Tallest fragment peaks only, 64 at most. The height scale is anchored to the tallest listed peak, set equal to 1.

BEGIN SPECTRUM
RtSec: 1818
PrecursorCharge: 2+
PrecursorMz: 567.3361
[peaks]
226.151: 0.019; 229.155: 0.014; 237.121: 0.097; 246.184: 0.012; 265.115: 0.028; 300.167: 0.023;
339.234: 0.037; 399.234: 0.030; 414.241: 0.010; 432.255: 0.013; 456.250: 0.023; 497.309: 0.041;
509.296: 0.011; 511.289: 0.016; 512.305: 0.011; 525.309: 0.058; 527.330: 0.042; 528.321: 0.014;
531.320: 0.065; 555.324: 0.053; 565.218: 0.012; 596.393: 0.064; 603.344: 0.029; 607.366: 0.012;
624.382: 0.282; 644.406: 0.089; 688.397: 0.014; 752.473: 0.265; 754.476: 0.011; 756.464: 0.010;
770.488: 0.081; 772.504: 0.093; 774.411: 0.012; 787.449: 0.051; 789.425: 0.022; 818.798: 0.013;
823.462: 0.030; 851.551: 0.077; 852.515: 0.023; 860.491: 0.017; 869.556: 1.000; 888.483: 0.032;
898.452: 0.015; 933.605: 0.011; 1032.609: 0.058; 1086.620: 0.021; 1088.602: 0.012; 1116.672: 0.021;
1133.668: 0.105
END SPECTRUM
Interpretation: TYPKIWVKV
Probability: 98%
Monoisotopic mass: 1132.6645 Da; Explained intensity: 79%; Backbone bonds with an ion: 7 of 8; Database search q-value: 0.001; From protein: Complement factor B (CFB, P00751); Residues: 316-324; Species: Homo sapiens; Observed mass: 1132.658 Da
Fragment annotation: 226.15 (int PK), 229.16 (y2-NH3), 237.12 (a2), 246.18 (y2), 265.12 (b2), 300.17 (int IW), 339.23 (int PKI), 399.23 (int IWV), 414.24 (int WVK), 525.31 (int PKIW), 527.33 (int KIWV), 531.32 (y4), 603.34 (b5), 624.38 (int PKIWV), 644.41 (y5), 752.47 (int PKIWVK), 772.50 (y6), 789.43 (b6), 852.52 (y7-NH3), 860.49 (a7), 869.56 (y7), 888.48 (b7), 1032.61 (y8), 1133.67 (p)

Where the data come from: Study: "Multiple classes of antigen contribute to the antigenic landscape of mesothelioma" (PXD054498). Sample species: Homo sapiens. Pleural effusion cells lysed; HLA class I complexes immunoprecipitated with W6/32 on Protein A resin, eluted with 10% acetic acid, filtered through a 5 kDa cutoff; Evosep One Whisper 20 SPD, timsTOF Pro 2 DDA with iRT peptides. The sample: material: pleural effusion cells; clinical group: epithelioid malignant pleural mesothelioma; extract: HLA class I peptides (W6/32 immunoprecipitation). Digestion: none; peptides measured without protease treatment. Instrument = Bruker Daltonics timsTOF series.